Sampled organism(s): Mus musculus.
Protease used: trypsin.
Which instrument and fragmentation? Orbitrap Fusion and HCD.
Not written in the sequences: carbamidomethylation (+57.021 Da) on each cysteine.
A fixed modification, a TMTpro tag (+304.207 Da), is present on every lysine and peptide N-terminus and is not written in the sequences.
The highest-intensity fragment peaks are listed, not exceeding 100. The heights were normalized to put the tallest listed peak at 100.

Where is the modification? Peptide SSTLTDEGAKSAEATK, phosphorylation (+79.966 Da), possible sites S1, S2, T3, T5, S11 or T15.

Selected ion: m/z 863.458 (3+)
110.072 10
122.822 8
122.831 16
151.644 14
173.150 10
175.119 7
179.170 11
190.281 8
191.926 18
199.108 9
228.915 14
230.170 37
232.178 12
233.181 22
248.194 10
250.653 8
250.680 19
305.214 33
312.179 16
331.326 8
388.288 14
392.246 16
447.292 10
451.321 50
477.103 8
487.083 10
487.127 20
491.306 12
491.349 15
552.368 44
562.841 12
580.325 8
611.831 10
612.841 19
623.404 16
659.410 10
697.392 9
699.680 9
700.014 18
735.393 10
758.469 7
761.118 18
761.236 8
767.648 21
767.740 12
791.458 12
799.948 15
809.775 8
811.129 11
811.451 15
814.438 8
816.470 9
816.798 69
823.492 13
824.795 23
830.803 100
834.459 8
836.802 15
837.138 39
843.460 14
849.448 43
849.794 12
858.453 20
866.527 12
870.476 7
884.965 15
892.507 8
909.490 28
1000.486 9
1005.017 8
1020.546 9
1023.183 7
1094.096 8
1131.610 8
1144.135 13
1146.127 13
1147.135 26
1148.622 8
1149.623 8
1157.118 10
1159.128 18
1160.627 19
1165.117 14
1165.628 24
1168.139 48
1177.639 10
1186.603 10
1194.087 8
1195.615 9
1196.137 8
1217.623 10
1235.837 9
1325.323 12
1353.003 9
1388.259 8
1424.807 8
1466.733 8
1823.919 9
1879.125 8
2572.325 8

Assigned site S11: SSTLTDEGAKS[Phospho]AEATK. A modification at S11 accounts for y2+ at 552.368, y3+ at 623.404 and y5+ at 823.492, whereas one at T15 does not. Evidence: b10++ at 799.948 and b6+ at 909.490. Fits S11. Does not fit T5. Localization to S11 is in line with b10++ at 799.948, b6+ at 909.490 and y13++ at 1005.017; localization to T3 is not.

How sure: 99%
Matched peaks:
451.32 → y1+
552.37 → y2+
623.40 → y3+
823.49 → y5+
1005.02 → y13++
392.25 → b1+
580.33 → b3+
909.49 → b6+
799.95 → b10++
892.51 → y6-H3PO4+
791.46 → y10-H3PO4++
834.46 → b11-H3PO4++
1020.55 → b15-H3PO4++
830.80 → parent-H3PO4+++
305.21 → tag ion